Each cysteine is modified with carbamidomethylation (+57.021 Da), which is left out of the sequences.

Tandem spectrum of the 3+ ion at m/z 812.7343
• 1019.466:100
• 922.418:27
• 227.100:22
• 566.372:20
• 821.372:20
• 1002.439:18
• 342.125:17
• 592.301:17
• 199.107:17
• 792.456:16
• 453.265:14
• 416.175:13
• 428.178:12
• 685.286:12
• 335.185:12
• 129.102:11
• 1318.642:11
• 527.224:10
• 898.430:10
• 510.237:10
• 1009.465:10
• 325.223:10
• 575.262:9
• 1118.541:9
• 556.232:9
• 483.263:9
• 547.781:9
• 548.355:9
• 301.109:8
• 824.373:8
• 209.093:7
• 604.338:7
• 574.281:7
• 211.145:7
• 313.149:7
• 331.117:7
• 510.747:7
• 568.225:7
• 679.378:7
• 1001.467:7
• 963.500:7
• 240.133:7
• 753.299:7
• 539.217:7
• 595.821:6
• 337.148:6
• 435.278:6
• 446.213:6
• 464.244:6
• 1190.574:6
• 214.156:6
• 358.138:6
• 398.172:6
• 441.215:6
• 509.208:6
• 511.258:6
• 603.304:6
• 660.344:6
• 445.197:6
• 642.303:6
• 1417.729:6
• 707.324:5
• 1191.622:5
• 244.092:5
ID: IPVKQPEPEDGQVPTNDQETSK (confidence 90%)
Modifications: none
Chemical formula: C103H166N28O40
Theoretical neutral mass: 2435.1816 Da
Mass error: -0.2 ppm
Explained intensity: 58%
Bond coverage: 11 of 21
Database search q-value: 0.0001
Neutral mass: 2435.181 Da
Identified fragments:
1019.466	y9
922.418	y8
566.372	b5
821.372	y7
1002.439	y9-NH3
592.301	y5
199.107	internal-PT
792.456	b7
428.178	internal-PTND
685.286	internal-PTNDQE
129.102	y1-H2O
1318.642	b12
510.237	y9 2+
325.223	internal-PVK
575.262	y5-NH3
1118.541	y10
483.263	internal-KQPE
548.355	b5-H2O
574.281	y5-H2O
211.145	b2
568.225	internal-PEPED
679.378	internal-PVKQPE
1001.467	y9-H2O
595.821	b11 2+
464.244	y4
358.138	internal-NDQ
1417.729	b13
707.324	y6
244.092	internal-DQ

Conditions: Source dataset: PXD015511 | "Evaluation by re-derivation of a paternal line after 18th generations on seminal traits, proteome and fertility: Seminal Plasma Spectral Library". The sample analysed here came from Oryctolagus cuniculus. The digestion used trypsin. The spectra were recorded on TripleTOF 5600.